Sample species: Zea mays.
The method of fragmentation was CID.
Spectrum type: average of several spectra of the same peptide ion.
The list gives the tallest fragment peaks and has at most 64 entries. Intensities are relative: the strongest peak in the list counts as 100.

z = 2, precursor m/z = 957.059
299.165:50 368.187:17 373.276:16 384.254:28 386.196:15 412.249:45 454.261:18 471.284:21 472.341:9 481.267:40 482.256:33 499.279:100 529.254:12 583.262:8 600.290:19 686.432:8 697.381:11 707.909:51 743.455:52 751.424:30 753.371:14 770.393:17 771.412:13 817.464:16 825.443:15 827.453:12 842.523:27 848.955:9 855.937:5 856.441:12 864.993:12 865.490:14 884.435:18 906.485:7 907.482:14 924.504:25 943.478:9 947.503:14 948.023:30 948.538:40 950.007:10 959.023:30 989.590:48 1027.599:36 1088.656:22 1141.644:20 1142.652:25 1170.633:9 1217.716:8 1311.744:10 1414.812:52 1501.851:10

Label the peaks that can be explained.
m/z 373.276: y3
m/z 472.341: y4
m/z 686.432: y6
m/z 743.455: y7
m/z 842.523: y8
m/z 989.590: y9
m/z 1088.656: y10
m/z 1414.812: y13
m/z 707.909: y13++
m/z 1501.851: y14
m/z 751.424: y14++
m/z 864.993: y16++
m/z 299.165: b3
m/z 412.249: b4
m/z 499.279: b5
m/z 697.381: b7
m/z 825.443: b8
m/z 924.504: b9
m/z 1170.633: b11
m/z 481.267: b5-H2O
m/z 482.256: b5-NH3
m/z 906.485: b9-H2O
m/z 907.482: b9-NH3
m/z 384.254: a4
m/z 471.284: a5
m/z 1142.652: a11
m/z 948.538: parent-NH3++
m/z 386.196: int(ANLS)
m/z 865.490: y16++ 13C

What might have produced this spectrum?
* LANLSPTQVFVGDVVLLK: 99%

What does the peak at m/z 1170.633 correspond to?
The signal at m/z 1170.633 is annotated b11: the first 11 residues (LANLSPTQVFV), charge 1+.

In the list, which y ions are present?
y3, y4, y6, y7, y8, y9, y10, y13, y14 and y16.

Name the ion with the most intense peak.
Identity of m/z 499.279: b5 - the first 5 residues (LANLS), charge 1+.